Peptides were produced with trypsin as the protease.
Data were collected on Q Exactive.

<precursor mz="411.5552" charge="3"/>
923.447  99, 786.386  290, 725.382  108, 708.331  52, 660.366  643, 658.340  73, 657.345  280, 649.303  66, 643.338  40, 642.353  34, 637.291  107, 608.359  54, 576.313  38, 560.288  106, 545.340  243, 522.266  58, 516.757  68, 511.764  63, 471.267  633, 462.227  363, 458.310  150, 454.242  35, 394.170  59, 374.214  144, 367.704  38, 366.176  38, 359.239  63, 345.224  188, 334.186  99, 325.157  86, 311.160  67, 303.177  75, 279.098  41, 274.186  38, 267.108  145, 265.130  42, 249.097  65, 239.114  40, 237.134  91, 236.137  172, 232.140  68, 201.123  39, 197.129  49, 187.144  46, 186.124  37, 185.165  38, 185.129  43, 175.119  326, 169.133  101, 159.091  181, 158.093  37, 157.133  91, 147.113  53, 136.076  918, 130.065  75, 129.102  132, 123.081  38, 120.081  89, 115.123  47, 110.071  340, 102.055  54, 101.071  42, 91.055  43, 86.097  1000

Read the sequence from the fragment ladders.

Given a precursor m/z of 411.5552 and a charge of 3+, the neutral mass equals 1231.644 Da.

y ions in order from the C-terminus, measured from water plus a proton (19.018):
y1 175.119: +156.101 = R
y2 303.177: +128.058 = Q
y3 374.214: +71.037 = A
y4 471.267: +97.053 = P
y5 657.345: +186.078 = W
y6 786.386: +129.041 = E
y7 923.447: +137.061 = H
Remaining mass between the last y ion and MH+: 309.20 = an unread stretch

These steps get as far as [gap 309.20]HEWPAQR, leaving the gaps open.

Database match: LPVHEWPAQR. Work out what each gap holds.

309.20 Da is LPV, whose residues add up to 309.205.
Total: 1231.646 Da calculated, 1231.644 Da from the precursor.

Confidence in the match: 99%
Peak assignments:
175.119: y1
303.177: y2
374.214: y3
471.267: y4
236.137: y4++
657.345: y5
786.386: y6
923.447: y7
462.227: y7++
511.764: y8++
560.288: y9++
576.313: b5
158.093: y1-NH3
454.242: y4-NH3
169.133: PV-CO internal
197.129: PV internal
237.134: VH internal
239.114: HE-CO internal
249.097: HE-H2O internal
267.108: HE internal
334.186: PVH internal
366.176: VHE internal
86.097: Imm-L/I
101.071: Imm-Q
102.055: Imm-E
110.071: Imm-H
159.091: Imm-W
Looks chimeric with: YDSILGR (2+), giving y2 232.140, b2 279.098, y3 345.224, y4 458.310, y5 545.340, y6 660.366